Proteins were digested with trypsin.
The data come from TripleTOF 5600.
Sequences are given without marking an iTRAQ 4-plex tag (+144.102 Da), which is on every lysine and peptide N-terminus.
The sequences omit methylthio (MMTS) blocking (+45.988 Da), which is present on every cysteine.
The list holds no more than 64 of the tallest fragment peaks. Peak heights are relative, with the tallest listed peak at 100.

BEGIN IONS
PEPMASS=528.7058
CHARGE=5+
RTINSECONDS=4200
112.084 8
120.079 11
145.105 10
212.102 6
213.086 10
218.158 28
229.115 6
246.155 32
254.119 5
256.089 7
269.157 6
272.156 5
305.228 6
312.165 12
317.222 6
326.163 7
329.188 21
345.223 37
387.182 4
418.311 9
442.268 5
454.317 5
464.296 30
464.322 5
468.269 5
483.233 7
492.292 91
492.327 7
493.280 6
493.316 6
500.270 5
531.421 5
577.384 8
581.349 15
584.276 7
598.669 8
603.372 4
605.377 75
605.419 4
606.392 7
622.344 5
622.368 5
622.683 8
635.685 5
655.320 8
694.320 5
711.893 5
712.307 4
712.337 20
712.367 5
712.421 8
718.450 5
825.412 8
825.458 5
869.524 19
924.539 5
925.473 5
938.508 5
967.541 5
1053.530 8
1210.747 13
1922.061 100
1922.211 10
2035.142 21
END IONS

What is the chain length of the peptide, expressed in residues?
A total of 23 residues.

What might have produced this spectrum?
TVFIIGATNRPDIIDSALLRPGR
P(correct): 99%

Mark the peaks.
m/z 329.188: y_3
m/z 869.524: y_8
m/z 1210.747: y_11
m/z 711.893: y_13²⁺
m/z 598.669: y_16³⁺
m/z 622.344: y_17³⁺
m/z 1922.061: y_18
m/z 2035.142: y_19
m/z 246.155: b_1
m/z 345.223: b_2
m/z 492.292: b_3
m/z 605.377: b_4
m/z 718.450: b_5
m/z 312.165: y_3-NH3
m/z 468.269: y_4-NH3
m/z 581.349: y_5-NH3
m/z 967.541: y_9-NH3
m/z 218.158: a_1
m/z 317.222: a_2
m/z 464.296: a_3
m/z 213.086: int PD
m/z 229.115: int DI
m/z 272.156: int SAL
m/z 387.182: int IDSA
m/z 120.079: Imm-F
m/z 622.683: y_17³⁺ isotope

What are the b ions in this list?
b1, b2, b3, b4 and b5.

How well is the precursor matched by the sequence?
Against the calculated m/z of 528.7081, the error is -4.3 ppm.